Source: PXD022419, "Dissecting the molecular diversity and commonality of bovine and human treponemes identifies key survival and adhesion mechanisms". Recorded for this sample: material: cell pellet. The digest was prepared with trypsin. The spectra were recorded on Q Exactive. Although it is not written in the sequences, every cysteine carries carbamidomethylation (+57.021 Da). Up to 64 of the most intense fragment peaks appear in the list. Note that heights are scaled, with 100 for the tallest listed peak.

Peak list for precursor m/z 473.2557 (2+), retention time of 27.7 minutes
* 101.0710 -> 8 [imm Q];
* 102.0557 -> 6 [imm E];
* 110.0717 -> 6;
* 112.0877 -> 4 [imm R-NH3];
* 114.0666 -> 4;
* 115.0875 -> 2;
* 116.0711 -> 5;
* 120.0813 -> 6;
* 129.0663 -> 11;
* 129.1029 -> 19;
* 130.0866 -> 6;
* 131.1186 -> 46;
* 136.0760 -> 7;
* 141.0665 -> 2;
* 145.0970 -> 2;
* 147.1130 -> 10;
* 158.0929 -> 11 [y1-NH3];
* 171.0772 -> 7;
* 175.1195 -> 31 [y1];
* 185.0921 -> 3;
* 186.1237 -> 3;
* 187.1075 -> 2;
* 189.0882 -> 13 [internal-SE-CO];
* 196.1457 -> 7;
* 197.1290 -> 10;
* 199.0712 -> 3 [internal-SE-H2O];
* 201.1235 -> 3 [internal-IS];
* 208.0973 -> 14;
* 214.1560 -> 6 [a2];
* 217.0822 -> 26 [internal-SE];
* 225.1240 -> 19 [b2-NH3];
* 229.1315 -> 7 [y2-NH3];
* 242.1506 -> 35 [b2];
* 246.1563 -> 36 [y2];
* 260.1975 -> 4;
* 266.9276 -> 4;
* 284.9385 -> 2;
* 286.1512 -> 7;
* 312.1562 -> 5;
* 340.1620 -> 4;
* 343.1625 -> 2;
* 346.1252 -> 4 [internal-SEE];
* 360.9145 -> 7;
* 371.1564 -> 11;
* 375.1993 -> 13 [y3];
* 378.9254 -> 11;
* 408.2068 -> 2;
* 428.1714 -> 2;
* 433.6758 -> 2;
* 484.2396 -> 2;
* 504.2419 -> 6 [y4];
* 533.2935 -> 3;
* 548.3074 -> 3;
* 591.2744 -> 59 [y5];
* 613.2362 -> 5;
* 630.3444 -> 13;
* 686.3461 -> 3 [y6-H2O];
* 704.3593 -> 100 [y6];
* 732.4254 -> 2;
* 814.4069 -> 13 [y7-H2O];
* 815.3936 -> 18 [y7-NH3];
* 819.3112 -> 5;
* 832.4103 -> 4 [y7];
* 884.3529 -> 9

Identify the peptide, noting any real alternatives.
LQISEEAR
Reliability: 0.99

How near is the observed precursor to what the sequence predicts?
Calculated m/z 473.2536 implies an error of +4.4 ppm.